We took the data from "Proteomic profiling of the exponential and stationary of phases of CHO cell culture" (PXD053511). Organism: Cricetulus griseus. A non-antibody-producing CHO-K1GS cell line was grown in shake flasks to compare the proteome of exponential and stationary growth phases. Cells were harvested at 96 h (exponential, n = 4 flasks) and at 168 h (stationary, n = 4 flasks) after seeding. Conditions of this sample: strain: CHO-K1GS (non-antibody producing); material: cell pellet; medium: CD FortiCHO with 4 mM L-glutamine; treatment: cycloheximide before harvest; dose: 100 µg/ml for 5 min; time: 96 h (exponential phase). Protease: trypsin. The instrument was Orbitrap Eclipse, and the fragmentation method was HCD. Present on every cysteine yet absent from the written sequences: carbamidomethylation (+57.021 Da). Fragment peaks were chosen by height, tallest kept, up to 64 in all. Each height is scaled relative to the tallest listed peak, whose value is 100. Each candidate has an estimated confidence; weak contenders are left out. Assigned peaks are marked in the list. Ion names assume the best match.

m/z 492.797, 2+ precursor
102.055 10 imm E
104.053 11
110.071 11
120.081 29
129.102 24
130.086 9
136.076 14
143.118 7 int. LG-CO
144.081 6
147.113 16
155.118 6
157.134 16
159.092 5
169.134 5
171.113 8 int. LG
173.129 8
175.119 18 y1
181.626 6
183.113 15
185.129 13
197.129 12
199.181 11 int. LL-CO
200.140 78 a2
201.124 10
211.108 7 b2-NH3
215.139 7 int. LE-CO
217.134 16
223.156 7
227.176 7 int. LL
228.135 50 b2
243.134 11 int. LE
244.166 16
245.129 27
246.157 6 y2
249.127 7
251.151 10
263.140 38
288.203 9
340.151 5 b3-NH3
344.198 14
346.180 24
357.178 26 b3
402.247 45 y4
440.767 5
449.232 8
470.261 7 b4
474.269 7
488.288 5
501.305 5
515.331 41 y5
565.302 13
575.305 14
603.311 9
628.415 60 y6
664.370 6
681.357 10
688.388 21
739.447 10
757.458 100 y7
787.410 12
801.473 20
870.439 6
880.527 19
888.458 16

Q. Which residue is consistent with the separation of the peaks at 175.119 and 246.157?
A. Peak-to-peak difference 71.038; matches alanine (A), residue mass 71.037.

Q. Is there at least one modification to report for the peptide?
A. None to report.

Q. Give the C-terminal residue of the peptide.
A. R = arginine.

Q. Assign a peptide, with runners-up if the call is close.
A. NLELLGVAR
Estimated confidence: very strong

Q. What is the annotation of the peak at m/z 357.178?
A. The annotation at m/z 357.178 is b3, which stands for the first 3 residues (NLE), charge 1+.

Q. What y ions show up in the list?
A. y1, y2, y4, y5, y6 and y7.

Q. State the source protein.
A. Large ribosomal subunit protein uL18m (I79_009787, G3HGP7), residues 62 to 70 (not unique: other genes encoding it, 1).